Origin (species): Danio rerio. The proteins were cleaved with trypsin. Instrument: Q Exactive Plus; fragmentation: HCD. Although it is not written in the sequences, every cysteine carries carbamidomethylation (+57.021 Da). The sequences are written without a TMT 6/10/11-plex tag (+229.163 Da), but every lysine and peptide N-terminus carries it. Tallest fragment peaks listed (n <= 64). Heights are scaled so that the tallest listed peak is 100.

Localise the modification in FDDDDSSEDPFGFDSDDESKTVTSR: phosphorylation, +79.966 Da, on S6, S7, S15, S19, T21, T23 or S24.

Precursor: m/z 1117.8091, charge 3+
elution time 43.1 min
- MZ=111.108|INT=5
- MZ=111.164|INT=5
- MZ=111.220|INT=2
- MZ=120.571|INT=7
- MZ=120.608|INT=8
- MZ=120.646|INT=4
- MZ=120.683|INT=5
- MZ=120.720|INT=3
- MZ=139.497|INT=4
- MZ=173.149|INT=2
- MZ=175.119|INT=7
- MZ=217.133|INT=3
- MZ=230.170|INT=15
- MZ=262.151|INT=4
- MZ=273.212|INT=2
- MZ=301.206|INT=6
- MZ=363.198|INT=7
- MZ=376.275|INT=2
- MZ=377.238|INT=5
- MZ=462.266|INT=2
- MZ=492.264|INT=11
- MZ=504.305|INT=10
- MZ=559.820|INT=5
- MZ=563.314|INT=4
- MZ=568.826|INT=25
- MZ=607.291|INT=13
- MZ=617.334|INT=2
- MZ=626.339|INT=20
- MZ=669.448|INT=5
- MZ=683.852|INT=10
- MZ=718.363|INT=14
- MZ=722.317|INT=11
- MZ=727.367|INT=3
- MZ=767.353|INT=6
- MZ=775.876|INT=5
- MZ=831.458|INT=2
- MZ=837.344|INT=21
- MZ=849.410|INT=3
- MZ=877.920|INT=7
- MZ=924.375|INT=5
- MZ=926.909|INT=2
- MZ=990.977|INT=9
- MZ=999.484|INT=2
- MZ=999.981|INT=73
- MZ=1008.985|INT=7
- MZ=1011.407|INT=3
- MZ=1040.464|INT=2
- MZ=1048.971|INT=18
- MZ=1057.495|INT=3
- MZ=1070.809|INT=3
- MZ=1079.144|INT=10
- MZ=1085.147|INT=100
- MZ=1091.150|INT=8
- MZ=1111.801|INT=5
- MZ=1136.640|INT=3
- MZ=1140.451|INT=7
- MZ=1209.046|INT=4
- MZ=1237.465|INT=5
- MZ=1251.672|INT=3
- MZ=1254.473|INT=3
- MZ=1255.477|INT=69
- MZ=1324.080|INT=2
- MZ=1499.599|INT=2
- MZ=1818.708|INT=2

The site is S15, and the peptide is written FDDDDSSEDPFGFDS[+79.9663]DDESKTVTSR. Take y8++ at 568.826, y9++ at 626.339 and y10++ at 683.852: this evidence fits S15 and not S19. y8++ at 568.826, y9++ at 626.339 and y10++ at 683.852 can be explained by S15 but not by T21. For y16++ at 1048.971, b8+ at 1140.451 and b9+ at 1255.477, S15 gives a match and placement on S7 gives none.

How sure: very high, 99%
Marked peaks:
ion	m/z
y1+	175.119
y2+	262.151
y3+	363.198
y4+	462.266
y5+	563.314
y7++	504.305
y8+	1136.640
y8++	568.826
y9+	1251.672
y9++	626.339
y10++	683.852
y11++	767.353
y14++	926.909
y16++	1048.971
b1+	377.238
b2+	492.264
b3+	607.291
b4+	722.317
b5+	837.344
b6+	924.375
b7+	1011.407
b8+	1140.451
b9+	1255.477
b11+	1499.599
b14+	1818.708
y8-H2O++	559.820
y9-H2O++	617.334
y11-H3PO4++	718.363
y12-H3PO4++	775.876
y13-H3PO4++	849.410
y14-H3PO4++	877.920
y16-H3PO4++	999.981
y16-NH3++	1040.464
y17-H3PO4++	1057.495
y20-H3PO4++	1209.046
y22-H3PO4++	1324.080
b9-H2O+	1237.465
parent-H3PO4+++	1085.147
parent-H2O+++	1111.801
whole tag	230.170